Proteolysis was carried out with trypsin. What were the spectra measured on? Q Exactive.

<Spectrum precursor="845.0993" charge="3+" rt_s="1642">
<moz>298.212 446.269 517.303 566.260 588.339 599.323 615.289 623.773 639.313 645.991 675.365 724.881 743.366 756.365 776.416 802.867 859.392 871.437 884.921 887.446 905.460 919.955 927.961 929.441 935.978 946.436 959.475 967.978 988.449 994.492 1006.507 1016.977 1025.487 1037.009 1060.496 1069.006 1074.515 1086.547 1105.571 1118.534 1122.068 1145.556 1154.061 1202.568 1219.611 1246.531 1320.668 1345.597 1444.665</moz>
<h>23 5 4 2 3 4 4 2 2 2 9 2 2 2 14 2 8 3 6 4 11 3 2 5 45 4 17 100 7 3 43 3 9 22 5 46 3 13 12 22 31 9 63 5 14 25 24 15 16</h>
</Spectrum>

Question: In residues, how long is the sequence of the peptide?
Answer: 24 residues long.

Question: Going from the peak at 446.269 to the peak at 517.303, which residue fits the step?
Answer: The difference is 71.034, which corresponds to alanine (A), residue mass 71.037.

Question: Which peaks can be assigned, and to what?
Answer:
298.212,b3
446.269,y4
517.303,y5
588.339,y6
615.289,int. PNQM[Oxidation]K
675.365,y7
724.881,y14++
776.416,y8
887.446,y9-H2O
905.460,y9
935.978,y18-CH4SO++
959.475,y18-NH3++
967.978,y18++
1006.507,y10
1016.977,y19-NH3++
1025.487,y19++
1037.009,y20-CH4SO++
1060.496,y20-NH3++
1069.006,y20++
1086.547,y21-CH4SO++
1105.571,y11
1118.534,y21++
1122.068,y22-CH4SO++
1145.556,y22-NH3++
1154.061,y22++
1219.611,y12
1320.668,y13

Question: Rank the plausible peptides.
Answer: LLAVSDPNQM[Oxidation]KTNVTETSAADLAK (confidence 99%)

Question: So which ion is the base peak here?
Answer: The ion y18++ gives the peak at m/z 967.978; it corresponds to the last 18 residues (PNQMKTNVTETSAADLAK), charge 2+.